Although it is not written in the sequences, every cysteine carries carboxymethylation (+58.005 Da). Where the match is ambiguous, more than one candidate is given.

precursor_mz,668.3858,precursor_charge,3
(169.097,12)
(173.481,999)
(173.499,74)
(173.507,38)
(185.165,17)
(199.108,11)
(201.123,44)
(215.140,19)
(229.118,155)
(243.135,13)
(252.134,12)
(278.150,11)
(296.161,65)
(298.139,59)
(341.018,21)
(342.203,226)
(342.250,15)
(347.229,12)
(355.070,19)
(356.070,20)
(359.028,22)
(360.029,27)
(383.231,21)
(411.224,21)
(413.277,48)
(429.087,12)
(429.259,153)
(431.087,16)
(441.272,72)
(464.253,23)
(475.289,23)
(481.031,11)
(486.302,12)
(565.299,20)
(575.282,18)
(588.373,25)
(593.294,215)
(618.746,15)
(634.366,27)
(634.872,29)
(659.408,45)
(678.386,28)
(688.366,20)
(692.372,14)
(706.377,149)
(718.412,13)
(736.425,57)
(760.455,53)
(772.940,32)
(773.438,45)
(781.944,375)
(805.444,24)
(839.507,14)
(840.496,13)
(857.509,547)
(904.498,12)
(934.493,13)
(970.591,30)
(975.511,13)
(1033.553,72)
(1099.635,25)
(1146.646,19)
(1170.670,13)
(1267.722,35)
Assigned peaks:
347.229  y3 +SLK
475.289  y4 +Q
588.373  y5 +I
659.408  y6 +A
760.455  y7 +T
857.509  y8 +P
429.259  y8++
970.591  y9 +I
1099.635  y10 +E
1170.670  y11 +A
1267.722  y12 +P
634.366  y12++
781.944  y15++ +PPT
229.118  b2 +VE
342.203  b3 +L
441.272  b4 +V
736.425  b7 +PPT
1033.553  b10 +PAE
1146.646  b11 +I
839.507  y8-H2O
772.940  y15-H2O++
773.438  y15-NH3++
718.412  b7-H2O
201.123  a2
413.277  a4
169.097  PA internal
199.108  PT internal
215.140  EL-CO internal
243.135  EL internal
278.150  PPT-H2O internal
296.161  PPT internal
298.139  PAE internal
383.231  IPTA internal
411.224  PAEI internal
464.253  PPTPA internal
593.294  PPTPAE internal
634.872  y12++ isotope
ID: VELVPPTPAEIPTAIQSLK
Reliability: firm, 99%
Modifications: none
Elemental formula: C92H155N21O28
Monoisotopic mass: 2002.1350 Da
Share of listed intensity explained: 62%
Backbone bonds with an ion: 13 of 18

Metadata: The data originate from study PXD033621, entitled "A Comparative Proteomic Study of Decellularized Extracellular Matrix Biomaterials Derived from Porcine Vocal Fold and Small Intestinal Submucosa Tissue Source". The sample analysed here came from Sus scrofa. The study compares the proteomes of decellularized extracellular matrix (dECM) biomaterials from two porcine tissue sources. Native vocal fold tissue, vocal fold dECM, and a commercial small intestinal submucosa dECM were each analysed in six runs. Vocal fold dECM made by NaCl lysis, nuclease and isopropanol washes, then cryomilling. Lysates run as a single stacking gel band, reduced with DTT, alkylated with iodoacetic acid, trypsin digested. Nano-LC C18 3 h gradient, Orbitrap Fusion, HCD top speed. Recorded for this sample: material: vocal fold; treatment: decellularized. Proteins were cut into peptides with trypsin. Instrument: Orbitrap Fusion.